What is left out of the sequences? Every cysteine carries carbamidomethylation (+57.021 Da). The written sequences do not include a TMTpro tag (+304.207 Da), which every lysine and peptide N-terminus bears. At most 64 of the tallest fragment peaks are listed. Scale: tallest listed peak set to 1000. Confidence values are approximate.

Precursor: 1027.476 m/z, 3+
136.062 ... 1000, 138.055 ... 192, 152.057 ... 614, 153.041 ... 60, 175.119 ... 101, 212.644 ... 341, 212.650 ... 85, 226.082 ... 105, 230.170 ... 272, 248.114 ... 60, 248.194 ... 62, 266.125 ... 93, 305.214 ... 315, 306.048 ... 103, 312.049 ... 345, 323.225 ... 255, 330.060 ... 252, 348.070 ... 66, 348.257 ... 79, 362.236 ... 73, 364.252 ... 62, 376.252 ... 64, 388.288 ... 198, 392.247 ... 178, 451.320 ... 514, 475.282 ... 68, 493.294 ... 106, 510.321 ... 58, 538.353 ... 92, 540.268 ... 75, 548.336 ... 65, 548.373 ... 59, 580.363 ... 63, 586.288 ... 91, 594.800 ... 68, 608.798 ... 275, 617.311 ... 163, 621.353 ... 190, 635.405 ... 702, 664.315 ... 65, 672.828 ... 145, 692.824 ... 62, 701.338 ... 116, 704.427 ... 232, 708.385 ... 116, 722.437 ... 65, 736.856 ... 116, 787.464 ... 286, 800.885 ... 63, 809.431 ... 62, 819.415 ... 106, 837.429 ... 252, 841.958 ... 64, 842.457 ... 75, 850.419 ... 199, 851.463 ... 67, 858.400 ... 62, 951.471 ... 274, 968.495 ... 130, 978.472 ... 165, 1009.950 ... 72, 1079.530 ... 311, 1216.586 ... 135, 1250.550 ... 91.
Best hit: STQSENQHQGAQDTSDLM[Oxidation]S[Phospho]PSK (prob. 95%)
Formula: C109[13C]14H201N32[15N]4O51PS | Theoretical neutral mass: 3079.4051 Da | Share of listed intensity explained: 45% | Backbone bonds with an ion: 17 of 21 | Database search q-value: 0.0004 | Protein match: Integrator complex subunit 10 (Ints10, Q8K2A7) | Neutral mass: 3079.406 Da
Annotated peaks: 266.125 QH internal, 305.214 whole tag, 364.252 a1+, 392.247 b1+, 451.320 y1+, 475.282 b2-H2O+, 493.294 b2+, 538.353 y2+, 608.798 b8++, 621.353 b3+, 635.405 y3+, 664.315 b9-NH3++, 672.828 b9++, 692.824 b10-NH3++, 701.338 b10++, 704.427 y4-H3PO4+, 708.385 b4+, 736.856 b11++, 800.885 b12++, 809.431 a5+, 819.415 b5-H2O+, 837.429 b5+, 851.463 y5-H3PO4+, 858.400 b13++, 951.471 b6+, 1009.950 b16++, 1079.530 b7+, 1216.586 b8+

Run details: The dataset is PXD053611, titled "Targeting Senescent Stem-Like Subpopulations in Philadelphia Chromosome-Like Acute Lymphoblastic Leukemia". Taxon: Mus musculus. Sample details: run type: fraction series; material: leukemia cells from xenograft; health: CRLF2-rearranged Ph-like B-cell acute lymphoblastic leukemia; treatment: ruxolitinib in vivo; extract: TiO2 phosphopeptide enrichment; mixed channels: ruxolitinib 0, 3, 7, 28, 56 days in two xenograft models; fraction: 12. Enzyme: trypsin. Fragment spectra were generated by HCD and measured on Q Exactive HF.